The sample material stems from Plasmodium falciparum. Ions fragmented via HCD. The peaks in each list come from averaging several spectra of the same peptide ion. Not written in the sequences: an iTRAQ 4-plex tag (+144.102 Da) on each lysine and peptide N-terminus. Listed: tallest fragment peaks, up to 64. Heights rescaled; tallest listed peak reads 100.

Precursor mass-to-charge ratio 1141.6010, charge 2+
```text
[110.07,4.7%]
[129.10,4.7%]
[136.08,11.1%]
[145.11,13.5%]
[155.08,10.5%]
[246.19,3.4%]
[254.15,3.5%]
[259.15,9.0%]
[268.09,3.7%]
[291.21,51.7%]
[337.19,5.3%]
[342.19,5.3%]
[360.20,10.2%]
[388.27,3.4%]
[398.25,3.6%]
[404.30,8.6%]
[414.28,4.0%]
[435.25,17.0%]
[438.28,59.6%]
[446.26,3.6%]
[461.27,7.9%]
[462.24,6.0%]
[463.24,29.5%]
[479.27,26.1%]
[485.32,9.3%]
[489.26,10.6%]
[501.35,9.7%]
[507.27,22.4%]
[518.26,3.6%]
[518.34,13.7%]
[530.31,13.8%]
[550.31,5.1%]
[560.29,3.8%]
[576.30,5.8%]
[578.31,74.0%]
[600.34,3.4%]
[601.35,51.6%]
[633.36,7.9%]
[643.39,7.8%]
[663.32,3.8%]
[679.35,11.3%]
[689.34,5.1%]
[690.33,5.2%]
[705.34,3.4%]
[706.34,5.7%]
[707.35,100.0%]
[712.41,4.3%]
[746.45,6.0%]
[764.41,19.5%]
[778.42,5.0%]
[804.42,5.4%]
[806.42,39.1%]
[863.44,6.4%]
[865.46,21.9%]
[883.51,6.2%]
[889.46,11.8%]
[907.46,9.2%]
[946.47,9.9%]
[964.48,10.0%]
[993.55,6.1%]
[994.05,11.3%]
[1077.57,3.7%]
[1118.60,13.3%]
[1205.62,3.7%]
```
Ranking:
* NTFAEVTGLSPGVTYYFK (prob. 99%)
PTMs: only the fixed ones | Theoretical neutral mass: 2281.1874 Da | Explained intensity: 73%
Annotation: Y immonium = 136.08; intact tag = 145.11; internal PG = 155.08; internal PGV = 254.15; b1 = 259.15; y1 = 291.21; b2-H2O = 342.19; b2 = 360.20; y2 = 438.28; a3 = 479.27; b3-H2O = 489.26; b3 = 507.27; internal PGVTY = 518.26; a4 = 550.31; b4-H2O = 560.29; b4 = 578.31; y3 = 601.35; a5 = 679.35; b5-H2O = 689.34; b5 = 707.35; y4 = 764.41; a6 = 778.42; b6 = 806.42; y5 = 865.46; b7-H2O = 889.46; b7 = 907.46; b8-H2O = 946.47; b8 = 964.48; b9 = 1077.57; y8 = 1118.60; y9 = 1205.62